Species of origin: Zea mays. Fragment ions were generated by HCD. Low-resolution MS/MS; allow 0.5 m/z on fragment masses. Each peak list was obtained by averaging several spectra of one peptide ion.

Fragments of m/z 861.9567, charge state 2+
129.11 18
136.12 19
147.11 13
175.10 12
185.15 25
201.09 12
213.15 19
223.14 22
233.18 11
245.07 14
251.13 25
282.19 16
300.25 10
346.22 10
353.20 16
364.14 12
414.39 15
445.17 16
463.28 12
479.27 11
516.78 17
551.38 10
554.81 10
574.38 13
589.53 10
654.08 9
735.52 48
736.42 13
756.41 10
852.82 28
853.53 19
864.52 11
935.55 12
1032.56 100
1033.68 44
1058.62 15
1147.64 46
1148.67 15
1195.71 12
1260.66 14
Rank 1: VLSYLDPAEPSHGPLK
Est. probability: 0.99
Modifications: none; Matched intensity: 70%; Residues the ladder does not order: V1-L2, P10-S11, G13-L15
Peak labels: {"1032.56": "y_10", "735.52": "y_7", "1147.64": "y_11", "1033.68": "y_10 M+1", "852.82": "p-H2O++", "185.15": "a_2", "213.15": "b_2", "136.12": "imm Y", "129.11": "y_1-H2O", "516.78": "y_10++", "282.19": "b_3-H2O", "445.17": "b_4-H2O", "414.39": "y_4", "1148.67": "y_11 M+1", "1260.66": "y_12", "574.38": "y_11++", "736.42": "y_7 M+1", "147.11": "y_1", "463.28": "b_4", "935.55": "y_9", "864.52": "y_8", "300.25": "b_3", "551.38": "y_5"}